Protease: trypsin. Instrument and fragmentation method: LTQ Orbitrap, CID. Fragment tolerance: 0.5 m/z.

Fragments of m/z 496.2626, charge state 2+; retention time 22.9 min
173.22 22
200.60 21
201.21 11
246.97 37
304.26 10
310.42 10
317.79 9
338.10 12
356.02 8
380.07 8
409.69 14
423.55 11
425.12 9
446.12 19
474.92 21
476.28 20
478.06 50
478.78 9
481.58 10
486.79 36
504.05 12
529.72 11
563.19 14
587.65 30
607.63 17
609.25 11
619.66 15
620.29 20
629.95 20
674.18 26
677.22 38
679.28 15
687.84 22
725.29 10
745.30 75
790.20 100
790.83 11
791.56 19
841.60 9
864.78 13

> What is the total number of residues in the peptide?
8 amino acid residues.

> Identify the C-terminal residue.
R = arginine.

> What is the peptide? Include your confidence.
VFAQLEER
Chance of being right: 90%

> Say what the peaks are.
246.97	b2
304.26	y2
446.12	b4
486.79	parent-H2O(2+)
674.18	y5
745.30	y6